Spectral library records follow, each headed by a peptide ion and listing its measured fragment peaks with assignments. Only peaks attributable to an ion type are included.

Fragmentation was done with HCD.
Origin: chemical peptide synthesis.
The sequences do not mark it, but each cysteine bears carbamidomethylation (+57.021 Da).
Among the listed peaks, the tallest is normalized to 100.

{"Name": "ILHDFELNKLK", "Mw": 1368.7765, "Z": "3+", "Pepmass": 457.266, "MZ": [110.071, 120.081, 129.102, 130.086, 147.113, 199.180, 227.175, 242.187, 243.145, 251.150, 251.671, 253.093, 260.197, 308.213, 356.229, 364.235, 366.178, 378.188, 381.877, 388.291, 419.572, 446.267, 451.260, 451.594, 469.311, 479.260, 484.326, 502.335, 503.782, 529.206, 546.795, 563.307, 572.312, 603.333, 612.339, 615.419, 619.842, 620.339, 626.329, 628.853, 744.461, 755.372, 891.529, 1006.556], "int": [11, 9, 26, 7, 12, 32, 10, 3, 4, 10, 2, 11, 9, 7, 5, 5, 4, 5, 28, 6, 15, 6, 8, 8, 2, 7, 2, 24, 10, 7, 2, 14, 100, 2, 3, 17, 3, 5, 8, 42, 4, 20, 5, 9], "ion": ["immonium H", "immonium F", "y1-H2O+", "y1-NH3+", "y1+", "a2+", "b2+", "y2-H2O+", "NK internal", "LH internal", "y4++", "HD internal", "y2+", "y5++", "LNK internal", "b3+", "LHD internal", "b6++", "y9+++", "y3+", "y10+++", "y7++", "parent-H2O+++", "parent-NH3+++", "LNKL internal", "b4+", "y4-H2O+", "y4+", "y8++", "HDFE internal", "b9-H2O++", "y9-H2O++", "y9++", "b10-H2O++", "b10++", "y5+", "y10-H2O++", "y10-NH3++", "b5+", "y10++", "y6+", "b6+", "y7+", "y8+"]}
How sure: very high